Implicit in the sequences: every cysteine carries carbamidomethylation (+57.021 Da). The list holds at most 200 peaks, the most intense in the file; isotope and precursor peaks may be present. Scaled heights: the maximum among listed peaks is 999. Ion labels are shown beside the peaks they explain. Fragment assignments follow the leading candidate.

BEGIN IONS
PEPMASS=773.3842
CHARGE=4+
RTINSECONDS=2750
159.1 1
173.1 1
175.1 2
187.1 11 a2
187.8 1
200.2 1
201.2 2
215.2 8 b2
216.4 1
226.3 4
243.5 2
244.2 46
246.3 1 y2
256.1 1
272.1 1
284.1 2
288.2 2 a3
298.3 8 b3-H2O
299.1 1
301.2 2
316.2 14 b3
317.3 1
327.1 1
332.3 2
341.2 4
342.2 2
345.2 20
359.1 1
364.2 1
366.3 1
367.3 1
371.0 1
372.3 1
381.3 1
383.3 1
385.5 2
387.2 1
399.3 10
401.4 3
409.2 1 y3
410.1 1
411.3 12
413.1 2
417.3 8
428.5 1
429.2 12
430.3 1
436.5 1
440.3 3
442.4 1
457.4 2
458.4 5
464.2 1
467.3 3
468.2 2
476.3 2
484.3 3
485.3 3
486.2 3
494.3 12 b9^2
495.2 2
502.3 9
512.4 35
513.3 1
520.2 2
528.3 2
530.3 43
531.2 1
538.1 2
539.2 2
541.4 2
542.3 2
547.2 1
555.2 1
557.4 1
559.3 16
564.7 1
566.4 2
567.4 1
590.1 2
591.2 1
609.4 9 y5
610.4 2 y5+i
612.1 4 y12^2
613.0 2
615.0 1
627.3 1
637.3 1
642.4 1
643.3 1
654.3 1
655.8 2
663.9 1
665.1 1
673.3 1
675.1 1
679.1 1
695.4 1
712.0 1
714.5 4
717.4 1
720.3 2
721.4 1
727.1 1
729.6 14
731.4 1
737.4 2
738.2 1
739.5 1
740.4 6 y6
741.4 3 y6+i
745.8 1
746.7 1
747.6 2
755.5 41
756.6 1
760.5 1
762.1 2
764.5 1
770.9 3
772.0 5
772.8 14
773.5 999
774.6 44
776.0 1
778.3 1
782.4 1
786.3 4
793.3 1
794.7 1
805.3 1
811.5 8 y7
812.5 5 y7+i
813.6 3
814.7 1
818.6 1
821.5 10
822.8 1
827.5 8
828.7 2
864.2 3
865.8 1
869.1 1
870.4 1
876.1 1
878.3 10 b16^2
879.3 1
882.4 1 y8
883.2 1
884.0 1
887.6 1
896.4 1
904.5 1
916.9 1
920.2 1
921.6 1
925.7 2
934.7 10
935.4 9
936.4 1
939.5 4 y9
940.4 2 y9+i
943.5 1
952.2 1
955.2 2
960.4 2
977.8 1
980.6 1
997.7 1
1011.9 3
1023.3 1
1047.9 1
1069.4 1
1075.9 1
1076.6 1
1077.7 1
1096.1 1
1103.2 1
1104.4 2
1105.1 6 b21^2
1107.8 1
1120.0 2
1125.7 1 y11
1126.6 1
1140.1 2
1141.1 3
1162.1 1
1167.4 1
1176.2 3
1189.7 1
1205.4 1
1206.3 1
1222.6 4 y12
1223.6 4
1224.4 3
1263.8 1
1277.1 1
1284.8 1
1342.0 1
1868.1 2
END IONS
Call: TLTSQ[+0.9840]DDKPLNYGHALLPGEGAAMAEYVK
Confidence: 0.55
Not ruled out: TLTSQDDKPLNYGHALLPGEGAAMAEYVK via the M+1 peak (0.35); TLTSQDDKPLN[+0.9840]YGHALLPGEGAAMAEYVK (0.10)
Taxon: Homo sapiens

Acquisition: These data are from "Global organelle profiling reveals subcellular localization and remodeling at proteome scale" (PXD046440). The study covers Homo sapiens and Human coronavirus OC43. Sample conditions: strain: HEK293; material: cells. Digestion enzyme: trypsin. The mass spectrometer used was Orbitrap Fusion Lumos, with HCD as the fragmentation method. Expect fragment mass errors of up to 0.5 m/z.